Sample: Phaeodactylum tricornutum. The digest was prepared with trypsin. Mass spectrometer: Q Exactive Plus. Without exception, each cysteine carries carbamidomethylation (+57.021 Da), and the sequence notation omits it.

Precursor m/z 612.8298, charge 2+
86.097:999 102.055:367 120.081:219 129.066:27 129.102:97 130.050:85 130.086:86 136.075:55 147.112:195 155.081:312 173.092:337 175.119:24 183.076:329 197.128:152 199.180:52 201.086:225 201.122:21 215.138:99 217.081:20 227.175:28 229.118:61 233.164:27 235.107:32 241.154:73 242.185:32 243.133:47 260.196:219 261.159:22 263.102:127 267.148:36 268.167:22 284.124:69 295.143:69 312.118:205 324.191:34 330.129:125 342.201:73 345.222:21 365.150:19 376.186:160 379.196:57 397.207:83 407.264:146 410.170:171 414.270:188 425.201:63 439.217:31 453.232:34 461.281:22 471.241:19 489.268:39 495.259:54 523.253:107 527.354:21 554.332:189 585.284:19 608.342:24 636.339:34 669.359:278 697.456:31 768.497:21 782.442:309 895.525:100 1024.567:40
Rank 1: EAEIIDFFLK, 99%
Elemental formula: C59H89N11O17; Mass error: +1.0 ppm; Bonds covered: 8 of 9; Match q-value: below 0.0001; Species: Phaeodactylum tricornutum
Fragment annotation: 147.112 y1, 260.196 y2, 407.264 y3, 554.332 y4, 669.359 y5, 782.442 y6, 895.525 y7, 1024.567 y8, 201.086 b2, 330.129 b3, 129.102 y1-H2O, 130.086 y1-NH3, 242.185 y2-H2O, 183.076 b2-H2O, 312.118 b3-H2O, 425.201 b4-H2O, 102.055 a1, 173.092 a2, 199.180 int. II-CO, 201.122 int. ID-CO, 215.138 int. EI-CO, 227.175 int. II, 229.118 int. ID, 233.164 int. FL-CO, 235.107 int. DF-CO, 243.133 int. EI, 261.159 int. FL, 263.102 int. DF, 267.148 int. FF-CO, 295.143 int. FF, 342.201 int. IID, 376.186 int. IDF, 410.170 int. DFF, 471.241 int. EIID, 489.268 int. IIDF, 523.253 int. IDFF, 86.097 immonium L/I, 120.081 immonium F